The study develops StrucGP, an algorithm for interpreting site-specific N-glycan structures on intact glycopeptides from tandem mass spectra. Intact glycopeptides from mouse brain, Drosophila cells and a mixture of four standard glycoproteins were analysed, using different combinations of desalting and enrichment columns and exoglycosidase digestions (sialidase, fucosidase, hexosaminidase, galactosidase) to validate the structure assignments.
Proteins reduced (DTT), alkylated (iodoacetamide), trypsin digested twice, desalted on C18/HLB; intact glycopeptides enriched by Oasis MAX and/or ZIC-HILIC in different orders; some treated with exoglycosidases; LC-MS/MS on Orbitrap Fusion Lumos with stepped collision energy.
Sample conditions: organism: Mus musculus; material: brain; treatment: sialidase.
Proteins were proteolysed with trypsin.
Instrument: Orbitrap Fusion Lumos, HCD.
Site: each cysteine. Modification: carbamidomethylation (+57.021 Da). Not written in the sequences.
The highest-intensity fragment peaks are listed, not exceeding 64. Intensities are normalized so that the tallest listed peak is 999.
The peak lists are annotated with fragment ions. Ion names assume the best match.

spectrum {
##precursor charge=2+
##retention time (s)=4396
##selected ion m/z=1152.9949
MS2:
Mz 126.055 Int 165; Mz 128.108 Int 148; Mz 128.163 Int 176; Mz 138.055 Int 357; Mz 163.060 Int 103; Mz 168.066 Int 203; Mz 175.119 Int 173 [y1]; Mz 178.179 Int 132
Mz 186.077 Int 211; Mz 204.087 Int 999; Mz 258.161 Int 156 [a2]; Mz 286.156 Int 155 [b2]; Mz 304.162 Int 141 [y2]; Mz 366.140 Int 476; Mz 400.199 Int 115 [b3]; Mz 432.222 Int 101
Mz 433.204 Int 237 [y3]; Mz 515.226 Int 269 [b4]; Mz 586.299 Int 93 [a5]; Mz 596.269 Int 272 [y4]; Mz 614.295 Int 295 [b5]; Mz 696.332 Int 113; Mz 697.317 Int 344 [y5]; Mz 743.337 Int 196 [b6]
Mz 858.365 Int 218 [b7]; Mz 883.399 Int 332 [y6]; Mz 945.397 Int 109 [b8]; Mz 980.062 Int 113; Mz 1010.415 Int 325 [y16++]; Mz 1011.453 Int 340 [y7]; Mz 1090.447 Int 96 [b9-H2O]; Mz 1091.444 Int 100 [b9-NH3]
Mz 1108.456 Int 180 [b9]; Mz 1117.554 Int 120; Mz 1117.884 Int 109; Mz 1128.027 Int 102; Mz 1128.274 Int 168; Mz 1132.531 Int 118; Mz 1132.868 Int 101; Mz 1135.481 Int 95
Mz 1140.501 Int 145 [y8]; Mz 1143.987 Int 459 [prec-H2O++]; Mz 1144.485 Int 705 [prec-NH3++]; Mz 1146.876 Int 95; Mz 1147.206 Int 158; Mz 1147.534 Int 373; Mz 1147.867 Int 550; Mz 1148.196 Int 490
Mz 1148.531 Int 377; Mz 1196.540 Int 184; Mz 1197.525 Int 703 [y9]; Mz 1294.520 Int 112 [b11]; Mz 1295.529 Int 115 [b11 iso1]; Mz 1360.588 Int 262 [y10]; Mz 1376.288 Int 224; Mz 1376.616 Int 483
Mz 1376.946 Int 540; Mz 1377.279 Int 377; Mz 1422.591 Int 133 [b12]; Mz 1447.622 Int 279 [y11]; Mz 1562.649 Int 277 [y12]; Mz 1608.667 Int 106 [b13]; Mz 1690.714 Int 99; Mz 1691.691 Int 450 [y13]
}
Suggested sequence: WVNDVEDSYGQ(deam)QWTYEQ(deam)R, 0.95
PTMs: deamidation on Q11 and deamidation on Q17 | Precursor error: +6.3 ppm | Bonds covered: 16 of 17 | Organism: Mus musculus | Residues the ladder does not order: W1-V2